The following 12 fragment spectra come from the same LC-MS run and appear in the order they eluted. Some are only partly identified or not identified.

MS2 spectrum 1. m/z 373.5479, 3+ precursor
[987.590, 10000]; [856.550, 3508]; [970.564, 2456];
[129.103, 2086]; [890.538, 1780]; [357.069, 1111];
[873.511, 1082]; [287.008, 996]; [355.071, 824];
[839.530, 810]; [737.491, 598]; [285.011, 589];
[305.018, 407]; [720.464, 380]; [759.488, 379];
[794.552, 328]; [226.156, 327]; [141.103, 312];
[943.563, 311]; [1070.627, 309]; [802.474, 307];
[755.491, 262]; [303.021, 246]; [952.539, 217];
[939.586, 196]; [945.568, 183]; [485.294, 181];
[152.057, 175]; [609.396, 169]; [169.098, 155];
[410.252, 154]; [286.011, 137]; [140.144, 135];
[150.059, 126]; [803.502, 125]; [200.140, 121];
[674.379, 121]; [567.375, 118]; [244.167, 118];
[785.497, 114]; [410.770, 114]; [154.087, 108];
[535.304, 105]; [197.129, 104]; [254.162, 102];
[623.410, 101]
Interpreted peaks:
150.059: y1
535.304: y4
410.252: y6²⁺
890.538: y7
987.590: y8
485.294: b8²⁺
674.379: y5-NH3
802.474: y6-NH3
873.511: y7-NH3
970.564: y8-NH3
141.103: internal PA-CO
169.098: internal PA
200.140: internal AK
609.396: internal PAKRR
737.491: internal PAKRRK
Plausible peptides: {"MPAKRRKTM": 0.99}
Modifications: none
Molecular formula: C46H87N17O11S2
Precursor error: +0.6 ppm
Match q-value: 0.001

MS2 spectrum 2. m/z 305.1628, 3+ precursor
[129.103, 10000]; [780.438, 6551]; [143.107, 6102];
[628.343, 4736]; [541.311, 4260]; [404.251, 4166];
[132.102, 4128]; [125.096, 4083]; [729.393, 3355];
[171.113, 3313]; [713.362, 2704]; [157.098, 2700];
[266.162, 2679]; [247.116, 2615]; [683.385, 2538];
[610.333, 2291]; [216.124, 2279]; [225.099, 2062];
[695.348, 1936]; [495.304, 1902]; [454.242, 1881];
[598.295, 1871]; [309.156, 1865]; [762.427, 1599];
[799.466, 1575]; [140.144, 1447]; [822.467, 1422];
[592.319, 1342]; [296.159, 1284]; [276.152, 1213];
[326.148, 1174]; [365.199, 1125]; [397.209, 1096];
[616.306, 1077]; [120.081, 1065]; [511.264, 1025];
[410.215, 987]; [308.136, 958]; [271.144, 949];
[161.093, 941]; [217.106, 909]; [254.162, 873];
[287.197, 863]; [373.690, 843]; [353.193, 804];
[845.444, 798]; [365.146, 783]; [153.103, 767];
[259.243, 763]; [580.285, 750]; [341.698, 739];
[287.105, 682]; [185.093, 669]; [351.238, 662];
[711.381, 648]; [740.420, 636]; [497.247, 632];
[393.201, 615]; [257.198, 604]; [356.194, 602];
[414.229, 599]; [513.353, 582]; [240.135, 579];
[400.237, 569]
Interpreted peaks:
132.102: y1
404.251: y4
541.311: y5
628.343: y6
729.393: y7
365.199: y7²⁺
276.152: y8³⁺
185.093: b2
695.348: b7
610.333: y6-H2O
711.381: y7-H2O
356.194: y7-H2O²⁺
157.098: a2
308.136: internal TSH-H2O
326.148: internal TSH
353.193: internal SHK
410.215: internal SHKG
454.242: internal TSHK
Plausible peptides: {"SPTSHKGSL": 0.99}
Modifications: none
Molecular formula: C38H64N12O14
Precursor error: +0.1 ppm
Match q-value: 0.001

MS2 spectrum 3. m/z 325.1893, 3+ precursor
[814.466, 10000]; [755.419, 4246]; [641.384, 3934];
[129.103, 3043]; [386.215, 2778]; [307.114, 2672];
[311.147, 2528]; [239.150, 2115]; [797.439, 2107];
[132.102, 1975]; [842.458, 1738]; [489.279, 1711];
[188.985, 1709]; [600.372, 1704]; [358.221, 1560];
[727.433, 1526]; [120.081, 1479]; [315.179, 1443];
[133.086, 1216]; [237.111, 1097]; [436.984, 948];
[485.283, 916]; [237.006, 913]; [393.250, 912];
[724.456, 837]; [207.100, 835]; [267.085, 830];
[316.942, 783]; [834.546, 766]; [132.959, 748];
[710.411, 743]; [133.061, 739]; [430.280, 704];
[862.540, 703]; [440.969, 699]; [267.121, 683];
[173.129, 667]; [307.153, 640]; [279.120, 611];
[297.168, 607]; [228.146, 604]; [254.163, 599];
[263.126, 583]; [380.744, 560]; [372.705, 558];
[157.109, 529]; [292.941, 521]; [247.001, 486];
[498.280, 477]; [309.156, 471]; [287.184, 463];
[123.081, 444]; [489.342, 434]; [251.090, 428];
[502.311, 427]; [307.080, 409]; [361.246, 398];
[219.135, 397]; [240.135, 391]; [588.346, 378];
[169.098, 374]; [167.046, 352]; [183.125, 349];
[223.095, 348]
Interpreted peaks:
132.102: y1
219.135: y2
489.279: y4
588.346: y5
228.146: b2
315.179: b3
386.215: b4
485.283: b5
641.384: b6
755.419: b7
842.458: b8
297.168: b3-H2O
287.184: a3
358.221: a4
727.433: a7
814.466: a8
Plausible peptides: {"RASAVRNSL": 0.99}
Modifications: none
Molecular formula: C39H72N16O13
Precursor error: -0.4 ppm
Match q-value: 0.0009

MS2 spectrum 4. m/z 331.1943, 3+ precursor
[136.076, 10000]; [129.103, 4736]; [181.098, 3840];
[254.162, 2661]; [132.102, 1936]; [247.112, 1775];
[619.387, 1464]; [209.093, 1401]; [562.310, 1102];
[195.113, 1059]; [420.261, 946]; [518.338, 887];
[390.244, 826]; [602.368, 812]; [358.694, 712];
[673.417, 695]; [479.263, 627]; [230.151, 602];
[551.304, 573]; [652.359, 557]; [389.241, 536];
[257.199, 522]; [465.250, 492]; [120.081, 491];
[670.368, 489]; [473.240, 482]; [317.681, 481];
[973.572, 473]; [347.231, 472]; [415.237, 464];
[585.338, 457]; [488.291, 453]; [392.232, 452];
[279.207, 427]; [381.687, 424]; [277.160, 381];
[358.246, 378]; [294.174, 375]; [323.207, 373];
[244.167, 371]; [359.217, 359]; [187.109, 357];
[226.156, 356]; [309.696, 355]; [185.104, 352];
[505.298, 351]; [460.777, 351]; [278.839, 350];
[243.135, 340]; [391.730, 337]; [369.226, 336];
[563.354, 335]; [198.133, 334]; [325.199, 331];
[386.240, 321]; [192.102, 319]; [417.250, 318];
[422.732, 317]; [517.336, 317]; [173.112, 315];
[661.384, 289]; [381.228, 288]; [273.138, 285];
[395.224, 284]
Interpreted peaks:
132.102: y1
226.156: b2
562.310: b5
661.384: b6
395.224: b7²⁺
Plausible peptides: {"KPAQHVQAL": 0.90}
Modifications: none
Molecular formula: C44H74N14O12
Precursor error: +0.0 ppm
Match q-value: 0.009

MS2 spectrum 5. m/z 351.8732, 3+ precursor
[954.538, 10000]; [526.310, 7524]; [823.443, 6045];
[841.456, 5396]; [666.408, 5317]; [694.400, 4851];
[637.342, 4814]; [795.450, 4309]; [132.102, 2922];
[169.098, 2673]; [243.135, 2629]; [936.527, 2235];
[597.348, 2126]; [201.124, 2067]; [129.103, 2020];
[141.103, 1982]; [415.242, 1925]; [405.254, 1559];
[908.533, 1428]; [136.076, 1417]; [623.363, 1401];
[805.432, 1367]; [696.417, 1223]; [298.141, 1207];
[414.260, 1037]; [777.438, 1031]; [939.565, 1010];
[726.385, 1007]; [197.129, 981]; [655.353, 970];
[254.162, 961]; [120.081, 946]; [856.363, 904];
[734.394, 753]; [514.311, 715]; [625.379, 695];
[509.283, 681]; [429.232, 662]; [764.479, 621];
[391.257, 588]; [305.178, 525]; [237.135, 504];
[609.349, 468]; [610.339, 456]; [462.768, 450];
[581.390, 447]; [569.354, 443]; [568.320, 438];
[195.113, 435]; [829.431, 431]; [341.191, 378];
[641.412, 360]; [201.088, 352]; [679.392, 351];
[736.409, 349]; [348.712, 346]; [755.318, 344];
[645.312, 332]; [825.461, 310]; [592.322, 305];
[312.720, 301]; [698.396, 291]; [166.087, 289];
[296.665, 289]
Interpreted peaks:
132.102: y1
429.232: y4
954.538: y9
197.129: b2
625.379: b6
243.135: y2-H2O
936.527: y9-H2O
Plausible peptides: {"VPRSGKPAEL": 0.85, "something unlisted": 0.15}
Modifications: none
Molecular formula: C46H80N14O14
Precursor error: -0.1 ppm
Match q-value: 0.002

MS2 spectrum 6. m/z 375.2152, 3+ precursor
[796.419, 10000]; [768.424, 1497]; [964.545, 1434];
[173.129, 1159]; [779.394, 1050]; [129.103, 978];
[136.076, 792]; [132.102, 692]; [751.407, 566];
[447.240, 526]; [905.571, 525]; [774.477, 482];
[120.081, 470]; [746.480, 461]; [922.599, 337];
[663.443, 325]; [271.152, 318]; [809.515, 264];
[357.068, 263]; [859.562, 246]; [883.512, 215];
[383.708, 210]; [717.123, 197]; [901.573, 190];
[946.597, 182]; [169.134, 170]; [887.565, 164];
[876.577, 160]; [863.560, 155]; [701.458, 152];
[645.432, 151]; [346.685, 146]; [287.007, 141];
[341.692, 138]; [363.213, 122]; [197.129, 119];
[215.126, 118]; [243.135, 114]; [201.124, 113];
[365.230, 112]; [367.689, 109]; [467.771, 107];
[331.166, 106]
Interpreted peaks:
132.102: y1
341.692: b6²⁺
796.419: b7
447.240: b8²⁺
383.708: y7-NH3²⁺
779.394: b7-NH3
768.424: a7
169.134: internal PV-CO
197.129: internal PV
Plausible peptides: {"SPRQRGNPVL": 0.90}
Modifications: none
Molecular formula: C47H82N18O14
Precursor error: -1.8 ppm
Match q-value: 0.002

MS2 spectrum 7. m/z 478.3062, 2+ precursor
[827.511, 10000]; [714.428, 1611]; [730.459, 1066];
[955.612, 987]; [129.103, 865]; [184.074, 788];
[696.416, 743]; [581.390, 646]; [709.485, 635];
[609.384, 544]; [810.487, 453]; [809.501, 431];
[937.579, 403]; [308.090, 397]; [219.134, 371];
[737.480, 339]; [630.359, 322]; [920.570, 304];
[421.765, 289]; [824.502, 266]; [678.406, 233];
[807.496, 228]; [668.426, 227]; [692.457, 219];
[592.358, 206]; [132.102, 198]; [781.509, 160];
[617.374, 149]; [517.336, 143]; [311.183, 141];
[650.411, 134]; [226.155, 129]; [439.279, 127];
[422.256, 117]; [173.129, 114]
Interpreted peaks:
132.102: y1
219.134: y2
517.336: y5
730.459: y7
827.511: y8
226.155: b2
439.279: b4
737.480: b7
809.501: y8-H2O
810.487: y8-NH3
422.256: b4-NH3
709.485: a7
955.612: precursor
311.183: internal PGR
609.384: internal PGRKGI
Plausible peptides: {"KPGRKGISL": 0.98}
Modifications: none
Molecular formula: C42H78N14O11
Precursor error: +0.4 ppm
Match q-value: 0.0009

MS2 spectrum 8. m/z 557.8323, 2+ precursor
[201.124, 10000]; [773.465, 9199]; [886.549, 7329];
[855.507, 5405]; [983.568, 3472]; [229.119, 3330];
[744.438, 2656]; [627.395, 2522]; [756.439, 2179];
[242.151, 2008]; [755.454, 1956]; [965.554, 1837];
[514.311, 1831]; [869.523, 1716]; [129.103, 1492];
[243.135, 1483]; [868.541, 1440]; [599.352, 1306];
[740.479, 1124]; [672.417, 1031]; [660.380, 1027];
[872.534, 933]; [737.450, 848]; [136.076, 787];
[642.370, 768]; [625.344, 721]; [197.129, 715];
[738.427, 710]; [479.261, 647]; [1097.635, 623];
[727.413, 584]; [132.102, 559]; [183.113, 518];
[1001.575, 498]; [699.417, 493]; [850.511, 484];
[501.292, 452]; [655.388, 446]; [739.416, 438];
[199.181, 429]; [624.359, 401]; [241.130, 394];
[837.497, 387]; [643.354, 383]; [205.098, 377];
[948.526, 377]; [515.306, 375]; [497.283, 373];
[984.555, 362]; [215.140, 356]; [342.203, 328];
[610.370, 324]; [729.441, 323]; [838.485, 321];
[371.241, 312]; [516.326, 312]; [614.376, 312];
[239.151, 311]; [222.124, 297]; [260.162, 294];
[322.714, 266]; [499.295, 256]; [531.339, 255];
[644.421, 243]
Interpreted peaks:
132.102: y1
260.162: y2
672.417: y5
773.465: y6
886.549: y7
229.119: b2
342.203: b3
599.352: b5
727.413: b6
855.507: b7
983.568: b8
242.151: y2-H2O
243.135: y2-NH3
655.388: y5-NH3
755.454: y6-H2O
756.439: y6-NH3
868.541: y7-H2O
869.523: y7-NH3
837.497: b7-H2O
838.485: b7-NH3
965.554: b8-H2O
201.124: a2
699.417: a6
197.129: internal IT-H2O
215.140: internal IT
371.241: internal ITR
514.311: internal TRQK
Plausible peptides: {"DLITRQKQL": 0.85, "something unlisted": 0.15}
Modifications: none
Molecular formula: C48H87N15O15
Precursor error: -0.5 ppm

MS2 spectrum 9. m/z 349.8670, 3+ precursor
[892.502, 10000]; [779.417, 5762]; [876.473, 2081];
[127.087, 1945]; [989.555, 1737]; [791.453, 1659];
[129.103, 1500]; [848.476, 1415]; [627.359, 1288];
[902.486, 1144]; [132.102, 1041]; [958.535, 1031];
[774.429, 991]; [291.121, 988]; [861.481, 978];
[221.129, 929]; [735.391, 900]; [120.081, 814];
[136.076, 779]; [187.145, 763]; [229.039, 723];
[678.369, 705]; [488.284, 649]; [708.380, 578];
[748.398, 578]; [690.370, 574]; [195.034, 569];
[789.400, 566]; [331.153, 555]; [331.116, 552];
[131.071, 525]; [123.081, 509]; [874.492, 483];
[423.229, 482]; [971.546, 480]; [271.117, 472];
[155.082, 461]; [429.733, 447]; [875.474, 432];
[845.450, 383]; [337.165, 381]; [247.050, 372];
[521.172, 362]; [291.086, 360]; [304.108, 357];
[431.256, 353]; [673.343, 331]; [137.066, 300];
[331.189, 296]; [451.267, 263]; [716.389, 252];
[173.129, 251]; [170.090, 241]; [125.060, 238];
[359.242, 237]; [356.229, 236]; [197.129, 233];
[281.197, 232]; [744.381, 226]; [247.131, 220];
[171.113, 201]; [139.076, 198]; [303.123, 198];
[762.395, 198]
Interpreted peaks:
132.102: y1
488.284: y4
748.398: y6
861.481: y7
845.450: b7
136.076: imm. Y
Plausible peptides: {"SVLYPVWAL": 0.90}
Modifications: none
Molecular formula: C53H78N10O12
Precursor error: -0.9 ppm
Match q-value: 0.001

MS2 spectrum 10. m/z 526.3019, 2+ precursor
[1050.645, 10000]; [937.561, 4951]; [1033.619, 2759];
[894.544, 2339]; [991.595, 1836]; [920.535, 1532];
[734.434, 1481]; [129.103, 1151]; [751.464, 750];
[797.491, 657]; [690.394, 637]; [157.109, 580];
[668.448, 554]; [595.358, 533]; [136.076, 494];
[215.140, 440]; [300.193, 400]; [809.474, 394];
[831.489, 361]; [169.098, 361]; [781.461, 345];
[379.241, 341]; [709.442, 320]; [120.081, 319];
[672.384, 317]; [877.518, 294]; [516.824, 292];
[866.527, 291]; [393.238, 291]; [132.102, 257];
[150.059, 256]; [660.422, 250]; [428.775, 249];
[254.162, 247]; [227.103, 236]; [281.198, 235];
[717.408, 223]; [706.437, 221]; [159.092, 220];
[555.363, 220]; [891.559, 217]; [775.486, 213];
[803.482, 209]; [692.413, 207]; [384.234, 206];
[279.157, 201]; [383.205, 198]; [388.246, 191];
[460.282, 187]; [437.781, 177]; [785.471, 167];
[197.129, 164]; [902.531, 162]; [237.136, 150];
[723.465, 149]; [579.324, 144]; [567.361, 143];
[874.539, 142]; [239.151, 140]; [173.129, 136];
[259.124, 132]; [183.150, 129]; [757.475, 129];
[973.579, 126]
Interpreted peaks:
150.059: y1
937.561: y9
690.394: b7
803.482: b8
920.535: y9-NH3
672.384: b7-H2O
785.471: b8-H2O
393.238: b8-H2O²⁺
775.486: a8
Plausible peptides: {"NPPGPVKLVM": 0.85, "something unlisted": 0.15}
Modifications: none
Molecular formula: C48H82N12O12S
Precursor error: -0.3 ppm
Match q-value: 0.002
Further peaks fit a co-eluting peptide: RPELVRPAL (2+), giving y1 132.102, b2 254.162, y3 300.193, b3 383.205, y5 555.363, b5 595.358, y6 668.448, b6 751.464, y7 797.491, y8 894.544

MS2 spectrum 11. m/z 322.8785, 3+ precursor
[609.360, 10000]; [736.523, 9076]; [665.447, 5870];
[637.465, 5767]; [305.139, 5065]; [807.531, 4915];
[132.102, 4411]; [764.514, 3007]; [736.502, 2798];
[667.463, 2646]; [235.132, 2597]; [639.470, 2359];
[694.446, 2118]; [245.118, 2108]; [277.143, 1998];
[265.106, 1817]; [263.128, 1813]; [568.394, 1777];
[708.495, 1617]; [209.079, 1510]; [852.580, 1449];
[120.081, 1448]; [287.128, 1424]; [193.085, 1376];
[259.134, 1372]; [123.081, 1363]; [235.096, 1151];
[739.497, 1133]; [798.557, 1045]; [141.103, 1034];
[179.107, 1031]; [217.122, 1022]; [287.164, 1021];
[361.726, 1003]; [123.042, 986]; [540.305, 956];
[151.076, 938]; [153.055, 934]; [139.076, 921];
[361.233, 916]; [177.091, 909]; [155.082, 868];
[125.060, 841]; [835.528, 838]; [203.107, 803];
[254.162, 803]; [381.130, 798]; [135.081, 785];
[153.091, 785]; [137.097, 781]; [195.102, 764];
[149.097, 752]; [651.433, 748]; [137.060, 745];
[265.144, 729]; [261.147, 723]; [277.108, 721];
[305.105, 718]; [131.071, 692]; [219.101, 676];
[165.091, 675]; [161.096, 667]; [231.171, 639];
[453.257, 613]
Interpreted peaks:
132.102: y1
254.162: b2
453.257: b5
609.360: b6
361.726: b7²⁺
835.528: b8
807.531: a8
Plausible peptides: {"RPAGARLLL": 0.60, "APRQRLLL": 0.20, "ARGAPRLLL": 0.15}
The evidence is split between these peptides.

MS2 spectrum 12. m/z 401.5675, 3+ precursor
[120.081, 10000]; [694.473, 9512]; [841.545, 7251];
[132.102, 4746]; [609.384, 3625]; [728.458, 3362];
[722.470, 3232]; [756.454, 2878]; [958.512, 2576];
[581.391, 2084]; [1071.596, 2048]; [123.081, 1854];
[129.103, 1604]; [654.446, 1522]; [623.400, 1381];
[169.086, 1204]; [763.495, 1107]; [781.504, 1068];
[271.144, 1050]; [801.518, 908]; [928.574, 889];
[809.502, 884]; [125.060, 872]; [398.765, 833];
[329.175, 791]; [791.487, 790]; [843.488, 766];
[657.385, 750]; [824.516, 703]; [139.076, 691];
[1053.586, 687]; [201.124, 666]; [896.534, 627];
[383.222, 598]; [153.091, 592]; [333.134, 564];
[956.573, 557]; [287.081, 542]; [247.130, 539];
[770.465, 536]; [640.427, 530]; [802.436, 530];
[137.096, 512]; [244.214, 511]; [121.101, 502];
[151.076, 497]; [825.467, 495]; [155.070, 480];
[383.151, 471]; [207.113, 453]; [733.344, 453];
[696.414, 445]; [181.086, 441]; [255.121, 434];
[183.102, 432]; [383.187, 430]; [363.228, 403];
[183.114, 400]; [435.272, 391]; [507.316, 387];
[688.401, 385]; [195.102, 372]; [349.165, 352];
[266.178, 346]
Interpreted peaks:
132.102: y1
247.130: y2
623.400: b6
722.470: b7
435.272: b8²⁺
956.573: b9
1071.596: b10
1053.586: b10-H2O
694.473: a7
928.574: a9
609.384: internal PRKAGV
120.081: imm. F
Plausible peptides: {"LPRKAGVFSDL": 0.99}
Modifications: none
Molecular formula: C55H91N15O15
Precursor error: -1.0 ppm
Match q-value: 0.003

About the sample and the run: The sample was prepared from Homo sapiens. Experimental condition: material: lung tumor tissue; clinical group: non-small cell lung carcinoma; extract: MHC class I immunoprecipitation (W6/32), eluted peptides. These peptides were analyzed without prior protease digestion. Instrument of acquisition: orbitrap.